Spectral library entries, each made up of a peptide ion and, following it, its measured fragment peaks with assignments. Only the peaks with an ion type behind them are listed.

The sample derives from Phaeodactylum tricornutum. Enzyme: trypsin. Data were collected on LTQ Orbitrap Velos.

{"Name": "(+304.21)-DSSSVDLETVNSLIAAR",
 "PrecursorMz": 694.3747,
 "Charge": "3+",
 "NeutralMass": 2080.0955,
 "peakList": {"173.128": [12.8, "internal TV-CO"], "175.119": [35.6, "y1"], "201.124": [12.6, "internal TV"], "305.210": [14.1, "intact tag"], "317.193": [18.5, "y3"], "420.236": [13.5, "b1"], "430.276": [19.5, "y4"], "543.361": [18.9, "y5"], "630.395": [27.9, "y6"], "663.321": [24.0, "b4-H2O"], "681.331": [27.8, "b4"], "744.435": [77.5, "y7"], "780.398": [13.2, "b5"], "843.503": [25.0, "y8"], "895.427": [100.0, "b6"], "944.552": [34.0, "y9"], "1008.511": [26.9, "b7"], "1073.595": [22.8, "y10"], "1137.557": [19.1, "b8"], "1169.657": [17.4, "y11-NH3"], "1220.589": [16.3, "b9-H2O"]}}
ID confidence: firm, 99%

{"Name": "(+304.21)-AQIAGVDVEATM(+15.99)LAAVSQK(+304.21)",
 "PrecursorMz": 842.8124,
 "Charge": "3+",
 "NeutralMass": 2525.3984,
 "peakList": {"305.209": [12.8, "intact tag"], "376.246": [11.4, "b1"], "451.315": [43.1, "y1"], "504.304": [16.1, "b2"], "562.349": [9.8, "y2-NH3"], "579.375": [21.1, "y2"], "617.389": [25.4, "b3"], "666.405": [100.0, "y3"], "688.425": [22.7, "b4"], "765.474": [47.0, "y4"], "836.513": [57.0, "y5"], "844.515": [40.7, "b6"], "907.547": [49.9, "y6"], "959.544": [51.4, "b7"], "1020.637": [18.1, "y7"], "1058.612": [34.0, "b8"], "1187.652": [34.2, "b9"], "1258.691": [26.0, "b10"], "1341.730": [9.5, "b11-H2O"]}}
ID confidence: firm, 99%